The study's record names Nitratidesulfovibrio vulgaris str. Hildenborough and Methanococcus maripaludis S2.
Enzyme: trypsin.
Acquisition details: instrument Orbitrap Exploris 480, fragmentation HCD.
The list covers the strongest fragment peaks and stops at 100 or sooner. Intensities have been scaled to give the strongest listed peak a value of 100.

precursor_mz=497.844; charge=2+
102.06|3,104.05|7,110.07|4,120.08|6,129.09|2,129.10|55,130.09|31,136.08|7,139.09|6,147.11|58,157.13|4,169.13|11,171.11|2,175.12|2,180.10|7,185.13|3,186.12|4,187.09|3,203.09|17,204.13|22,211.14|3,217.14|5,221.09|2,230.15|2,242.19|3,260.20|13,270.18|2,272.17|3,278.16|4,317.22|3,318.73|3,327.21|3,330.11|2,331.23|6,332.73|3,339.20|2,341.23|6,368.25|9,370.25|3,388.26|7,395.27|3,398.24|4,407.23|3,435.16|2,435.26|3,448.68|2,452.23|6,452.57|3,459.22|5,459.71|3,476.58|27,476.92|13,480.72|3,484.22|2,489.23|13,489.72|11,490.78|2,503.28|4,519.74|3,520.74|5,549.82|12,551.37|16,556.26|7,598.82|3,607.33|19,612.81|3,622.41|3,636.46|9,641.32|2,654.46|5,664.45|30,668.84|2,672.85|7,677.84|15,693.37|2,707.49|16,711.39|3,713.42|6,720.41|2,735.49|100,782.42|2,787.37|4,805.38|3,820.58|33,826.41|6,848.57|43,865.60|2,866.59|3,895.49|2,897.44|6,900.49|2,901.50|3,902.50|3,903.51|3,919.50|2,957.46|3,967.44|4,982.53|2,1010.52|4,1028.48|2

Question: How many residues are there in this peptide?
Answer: 9 residues in total.

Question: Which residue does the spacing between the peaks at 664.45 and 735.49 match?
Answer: The gap is 71.04, which matches alanine (A), residue mass 71.04.

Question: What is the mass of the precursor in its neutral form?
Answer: Taking the proton mass 1.00728 off the m/z and then multiplying by 2 gives 993.673 Da.

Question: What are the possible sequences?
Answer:
* LARPLIAIK (0.99)

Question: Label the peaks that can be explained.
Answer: y1+ at 147.11, y2+ at 260.20, y3+ at 331.23, y6+ at 654.46, b2+ at 185.13, b3+ at 341.23, b5+ at 551.37, b6+ at 664.45, b6++ at 332.73, b7+ at 735.49, b7++ at 368.25, b8+ at 848.57, y1-H2O+ at 129.10, y1-NH3+ at 130.09, y2-H2O+ at 242.19, a2+ at 157.13, a6+ at 636.46, a7+ at 707.49, a8+ at 820.58, internal PLIA at 395.27

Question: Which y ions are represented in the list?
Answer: y1, y2, y3 and y6.

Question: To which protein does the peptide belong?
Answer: Argininosuccinate synthase (argG, P61527, Methanococcus maripaludis), residues 93 to 101.